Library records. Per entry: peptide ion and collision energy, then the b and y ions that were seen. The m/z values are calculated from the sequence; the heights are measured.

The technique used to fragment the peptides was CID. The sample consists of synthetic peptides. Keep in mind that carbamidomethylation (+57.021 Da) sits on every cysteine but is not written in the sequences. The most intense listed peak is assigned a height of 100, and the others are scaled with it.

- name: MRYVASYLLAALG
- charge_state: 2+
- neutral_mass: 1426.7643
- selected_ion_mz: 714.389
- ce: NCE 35
Peak m/z   abundance  ion
--------------------------------
260.160    1          y3
288.149    1          b2
331.198    2          y4
354.679    1          b6++
436.210    1          b7++
444.282    2          y5
451.212    1          b3
549.294    3          b9++
550.281    2          b4
557.366    1          y6
584.813    16         b10++
620.331    86         b11++
648.869    1          y12++
676.873    100        b12++
708.350    1          b6
720.429    1          y7
807.461    1          y8
871.413    2          b7
878.498    1          y9
977.567    2          y10
984.497    4          b8
1097.581   6          b9
1140.630   3          y11
1168.618   7          b10
1239.655   12         b11

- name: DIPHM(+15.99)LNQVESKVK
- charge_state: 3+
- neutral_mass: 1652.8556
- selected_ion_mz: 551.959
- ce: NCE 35
Peak m/z   abundance  ion
--------------------------------
147.113    1          y1
229.118    7          b2
231.158    1          y4++
232.119    1          b4++
246.181    1          y2
305.636    1          b5++
326.171    1          b3
345.213    2          y6++
374.276    1          y3
409.243    1          y7++
419.200    2          b7++
461.308    5          y4
463.230    1          b4
466.264    2          y8++
483.229    8          b8++
522.806    1          y9++
532.763    5          b9++
590.351    16         y5
596.324    3          y10++
610.265    1          b5
640.801    5          b11++
664.853    6          y11++
689.419    8          y6
704.848    25         b12++
713.380    100        y12++
723.349    2          b6
754.382    3          b13++
817.478    1          y7
837.392    1          b7
931.521    1          y8
965.451    3          b8
1044.605   1          y9
1064.519   1          b9
1191.640   1          y10
1193.562   1          b10
1280.594   1          b11
1328.699   1          y11
1408.689   1          b12

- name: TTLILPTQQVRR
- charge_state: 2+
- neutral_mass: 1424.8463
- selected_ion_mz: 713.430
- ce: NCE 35
Peak m/z   abundance  ion
--------------------------------
203.103    2          b2
316.187    29         b3
331.220    2          y2
394.230    5          y6++
429.271    42         b4
430.288    12         y3
442.757    49         y7++
499.299    39         y8++
542.355    11         b5
555.841    15         y9++
558.347    7          y4
612.383    35         y10++
662.907    26         y11++
686.406    31         y5
740.455    1          b7
787.453    13         y6
868.514    80         b8
884.506    100        y7
996.572    3          b9
997.590    36         y8
1095.641   2          b10
1110.674   8          y9
1223.758   5          y10
1251.742   58         b11

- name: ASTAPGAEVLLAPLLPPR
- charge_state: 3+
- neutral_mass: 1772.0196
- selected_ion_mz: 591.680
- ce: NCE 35
Peak m/z   abundance  ion
--------------------------------
175.119    5          y1
185.116    6          y3++
260.124    3          b3
272.172    10         y2
298.200    6          y5++
331.161    9          b4
346.726    46         y6++
369.224    75         y3
382.245    16         y7++
428.214    7          b5
438.787    6          y8++
482.309    19         y4
495.329    8          y9++
556.273    25         b7
595.393    2          y5
609.384    8          y11++
673.414    6          y13++
685.315    19         b8
692.445    100        y6
721.940    60         y14++
757.459    54         y15++
763.482    22         y7
784.384    8          b9
807.983    11         y16++
851.499    3          y17++
876.567    8          y8
897.468    6          b10
989.651    1          y9
1010.552   5          b11
1081.589   11         b12
1088.719   1          y10
1178.642   1          b13
1291.726   2          b14
1404.810   1          b15
1513.910   1          y15

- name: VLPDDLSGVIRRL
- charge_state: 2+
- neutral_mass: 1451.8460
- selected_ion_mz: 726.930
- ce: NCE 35
Peak m/z   abundance  ion
--------------------------------
213.160    2          b2
288.203    3          y2
310.213    1          b3
357.243    1          y6++
400.759    38         y7++
425.239    1          b4
444.304    1          y3
457.301    100        y8++
514.814    84         y9++
540.266    8          b5
557.388    1          y4
572.328    1          y10++
583.332    1          b11++
620.854    61         y11++
653.350    2          b6
656.457    2          y5
661.383    13         b12++
677.396    8          y12++
713.478    2          y6
740.383    1          b7
797.404    1          b8
800.510    4          y7
896.472    3          b9
913.594    6          y8
1009.556   1          b10
1028.621   1          y9
1143.648   1          y10
1165.658   4          b11
1240.701   3          y11
1321.759   1          b12
1353.785   1          y12

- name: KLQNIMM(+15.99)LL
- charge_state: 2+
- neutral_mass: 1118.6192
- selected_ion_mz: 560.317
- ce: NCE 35
Peak m/z   abundance  ion
--------------------------------
242.186    3          b2
245.186    18         y2
299.190    1          b5++
364.710    1          b6++
370.245    11         b3
392.221    24         y3
438.228    37         b7++
484.288    5          b4
494.770    100        b8++
523.262    53         y4
597.372    55         b5
636.346    5          y5
728.412    26         b6
750.389    14         y6
875.448    49         b7
878.447    4          y7
988.532    21         b8
991.531    1          y8

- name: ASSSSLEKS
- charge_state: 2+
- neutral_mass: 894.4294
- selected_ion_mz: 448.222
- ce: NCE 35
Peak m/z   abundance  ion
--------------------------------
159.076    5          b2
234.145    6          y2
246.108    1          b3
282.155    1          y5++
333.140    1          b4
363.187    5          y3
369.187    4          y7++
395.701    12         b8++
412.703    5          y8++
420.173    100        b5
476.271    4          y4
533.257    3          b6
563.304    7          y5
650.336    6          y6
662.299    7          b7
737.368    23         y7
790.394    8          b8
824.400    2          y8

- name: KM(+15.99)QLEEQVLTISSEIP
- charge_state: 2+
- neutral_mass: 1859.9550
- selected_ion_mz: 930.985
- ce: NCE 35
Peak m/z   abundance  ion
--------------------------------
276.138    1          b2
358.197    1          y3
404.196    1          b3
445.229    1          y4
517.280    1          b4
532.261    2          y5
558.292    1          b9++
608.816    1          b10++
645.345    1          y6
646.323    4          b5
665.358    4          b11++
708.874    3          b12++
746.393    2          y7
752.390    3          b13++
775.365    3          b6
816.911    44         b14++
859.477    16         y8
873.453    100        b15++
903.424    3          b7
958.546    1          y9
1002.492   8          b8
1086.604   1          y10
1115.577   11         b9
1215.647   1          y11
1216.624   5          b10
1329.708   12         b11
1344.689   1          y12
1416.740   2          b12
1457.773   1          y13
1503.772   1          b13
1585.832   1          y14
1632.815   2          b14
1732.867   1          y15
1745.899   1          b15

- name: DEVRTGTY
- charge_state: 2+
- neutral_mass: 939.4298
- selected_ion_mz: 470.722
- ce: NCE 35
Peak m/z   abundance  ion
--------------------------------
182.081    33         y1
245.077    70         b2
283.129    11         y2
299.153    1          y5++
301.151    1          b5++
329.661    1          b6++
340.150    5          y3
344.145    18         b3
348.687    2          y6++
380.185    10         b7++
413.209    2          y7++
441.198    24         y4
500.246    41         b4
597.299    60         y5
601.294    10         b5
658.315    13         b6
696.367    100        y6
759.363    64         b7
825.410    1          y7

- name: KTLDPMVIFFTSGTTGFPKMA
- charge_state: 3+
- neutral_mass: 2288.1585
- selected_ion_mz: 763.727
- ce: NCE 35
Peak m/z   abundance  ion
--------------------------------
221.095    1          y2
230.150    1          b2
278.160    1          b5++
297.159    1          y5++
343.234    1          b3
349.190    2          y3
376.194    1          y7++
393.215    1          b7++
446.243    44         y4
449.757    1          b8++
455.229    1          y9++
458.261    2          b4
523.291    3          b9++
549.268    2          y11++
555.314    2          b5
593.312    10         y5
596.825    5          b10++
647.349    10         b11++
650.333    16         y6
686.354    3          b6
690.865    19         b12++
696.337    5          y13++
719.376    20         b13++
751.381    21         y7
752.879    5          y14++
785.423    5          b7
802.413    3          y15++
820.424    16         b15++
848.934    8          b16++
852.428    6          y8
867.933    1          y16++
898.507    6          b8
909.450    10         y9
916.460    2          y17++
922.469    100        b17++
970.995    3          b18++
996.482    5          y10
1030.515   1          y19++
1035.042   37         b19++
1045.575   4          b9
1097.530   3          y11
1100.563   11         b20++
1192.643   2          b10
1244.598   2          y12
1293.691   1          b11
1380.723   1          b12
1391.666   1          y13
1437.745   1          b13
1504.750   1          y14
1696.861   1          b16
1843.930   1          b17

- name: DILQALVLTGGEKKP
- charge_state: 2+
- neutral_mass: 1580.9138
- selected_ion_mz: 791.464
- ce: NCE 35
Peak m/z   abundance  ion
--------------------------------
229.118    7          b2
244.166    8          y2
342.202    16         b3
372.261    22         y3
415.243    1          y8++
470.261    12         b4
501.303    8          y4
521.319    2          y10++
541.298    58         b5
556.837    4          y11++
558.325    9          y5
615.346    35         y6
620.867    25         y12++
654.382    65         b6
669.885    6          b13++
677.409    40         y13++
716.394    87         y7
733.932    49         b14++
733.951    49         y14++
753.451    100        b7
829.478    81         y8
866.535    47         b8
928.546    86         y9
967.582    42         b9
1024.604   8          b10
1041.630   64         y10
1081.625   17         b11
1112.667   63         y11
1210.668   43         b12
1240.726   25         y12
1338.763   18         b13
1353.810   7          y13
1466.858   28         b14
1466.894   28         y14

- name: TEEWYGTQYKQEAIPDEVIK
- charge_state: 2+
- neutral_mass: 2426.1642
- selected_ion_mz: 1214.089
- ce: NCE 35
Peak m/z   abundance  ion
--------------------------------
359.265    2          y3
360.140    1          b3
488.308    14         y4
546.219    2          b4
571.309    1          y10++
603.335    2          y5
635.356    1          y11++
700.388    100        y6
707.817    1          b11++
709.283    3          b5
766.304    2          b6
772.339    1          b12++
813.472    13         y7
831.441    2          y14++
859.952    5          y15++
864.399    1          b14++
867.352    2          b7
884.509    14         y8
912.926    1          b15++
941.483    10         y16++
995.411    7          b8
1013.551   11         y9
1034.523   18         y17++
1034.960   18         b17++
1141.610   17         y10
1158.474   9          b9
1163.566   1          y19++
1269.705   13         y11
1286.569   3          b10
1414.627   6          b11
1432.768   13         y12
1543.670   12         b12
1560.827   4          y13
1614.707   9          b13
1661.875   3          y14
1718.896   12         y15
1727.791   56         b14
1824.844   1          b15
1881.959   3          y16
1939.871   8          b16

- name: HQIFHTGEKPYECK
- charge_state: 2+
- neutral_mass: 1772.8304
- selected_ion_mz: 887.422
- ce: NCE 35
Peak m/z   abundance  ion
--------------------------------
266.125    10         b2
307.143    18         y2
379.209    11         b3
436.186    5          y3
526.277    15         b4
556.258    1          y9++
599.249    4          y4
624.788    3          y10++
663.336    30         b5
669.833    1          b11++
696.302    100        y5
698.322    7          y11++
734.354    13         b12++
754.864    7          y12++
764.384    17         b6
818.893    17         y13++
821.405    34         b7
824.397    37         y6
950.448    42         b8
953.440    6          y7
1010.461   34         y8
1078.543   73         b9
1111.509   46         y9
1175.596   3          b10
1248.568   33         y10
1338.659   5          b11
1395.636   34         y11
1467.702   28         b12
1508.720   41         y12
1627.732   2          b13
1636.779   2          y13

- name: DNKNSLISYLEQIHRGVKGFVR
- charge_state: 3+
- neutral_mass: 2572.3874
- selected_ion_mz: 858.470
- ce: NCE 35
Peak m/z   abundance  ion
--------------------------------
274.187    1          y2
280.127    1          b5++
303.690    1          y5++
336.669    1          b6++
353.224    1          y6++
358.172    4          b3
393.211    1          b7++
421.256    1          y3
459.785    1          y8++
472.215    5          b4
478.277    2          y4
518.259    1          b9++
528.315    3          y9++
559.247    2          b5
574.801    1          b10++
584.857    1          y10++
606.372    2          y5
639.322    2          b11++
648.886    10         y11++
672.331    3          b6
703.352    1          b12++
705.441    2          y6
713.407    8          y12++
762.462    4          y7
769.949    9          y13++
785.415    7          b7
828.423    4          b14++
851.481    4          y14++
872.447    1          b8
894.997    61         y15++
906.474    2          b15++
918.563    2          y8
984.518    3          b17++
1008.081   30         y17++
1035.510   1          b9
1048.566   2          b18++
1051.597   66         y18++
1055.622   2          y9
1108.619   100        y19++
1148.595   1          b10
1150.611   1          b20++
1168.706   1          y10
1172.666   8          y20++
1200.145   3          b21++
1229.688   1          y21++
1277.637   1          b11
1296.765   1          y11
1405.696   1          b12
1425.807   1          y12
1518.780   1          b13
1538.891   1          y13
1655.839   1          b14